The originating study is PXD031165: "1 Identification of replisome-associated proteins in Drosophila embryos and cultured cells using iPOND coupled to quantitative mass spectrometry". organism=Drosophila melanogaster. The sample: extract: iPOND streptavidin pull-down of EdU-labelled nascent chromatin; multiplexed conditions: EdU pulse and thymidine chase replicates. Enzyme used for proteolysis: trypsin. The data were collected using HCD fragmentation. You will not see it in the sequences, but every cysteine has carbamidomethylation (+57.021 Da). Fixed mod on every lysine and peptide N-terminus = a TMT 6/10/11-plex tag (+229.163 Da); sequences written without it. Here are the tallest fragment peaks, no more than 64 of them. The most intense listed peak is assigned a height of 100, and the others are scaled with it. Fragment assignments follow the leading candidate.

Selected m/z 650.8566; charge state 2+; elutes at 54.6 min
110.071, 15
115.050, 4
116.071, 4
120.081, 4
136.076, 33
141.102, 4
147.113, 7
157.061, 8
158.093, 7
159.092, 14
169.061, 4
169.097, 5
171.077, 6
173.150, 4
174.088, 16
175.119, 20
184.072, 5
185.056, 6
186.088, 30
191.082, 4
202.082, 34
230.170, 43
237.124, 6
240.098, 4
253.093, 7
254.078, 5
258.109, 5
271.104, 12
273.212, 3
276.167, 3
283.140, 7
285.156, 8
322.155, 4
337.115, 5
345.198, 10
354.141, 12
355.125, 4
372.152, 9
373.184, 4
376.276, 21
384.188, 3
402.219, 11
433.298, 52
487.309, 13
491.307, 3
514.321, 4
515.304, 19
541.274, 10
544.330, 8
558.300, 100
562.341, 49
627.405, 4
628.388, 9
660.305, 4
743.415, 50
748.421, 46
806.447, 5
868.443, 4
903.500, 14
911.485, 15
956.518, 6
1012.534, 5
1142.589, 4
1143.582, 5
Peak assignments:
158.093 → y1-NH3
175.119 → y1
230.170 → tag ion
276.167 → y2
283.140 → int PAN
345.198 → b1
373.184 → y3-NH3
384.188 → int PANT
402.219 → b2
487.309 → a3
515.304 → b3
541.274 → y5-NH3
558.300 → y5
628.388 → b4
743.415 → b5
956.518 → y9
Top candidate: DGIIDPANTR [99%]
Elemental formula: C52[13C]4H94N15[15N]O19
Theoretical neutral mass: 1299.6986 Da
Error: +0.1 ppm
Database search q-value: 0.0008
Source protein: Probable methylcrotonoyl-CoA carboxylase beta chain, mitochondrial (Mccc2, Q9V9A7)
Taxon: Drosophila melanogaster
Observed mass: 1299.699 Da
Termini: one end was not made by the enzyme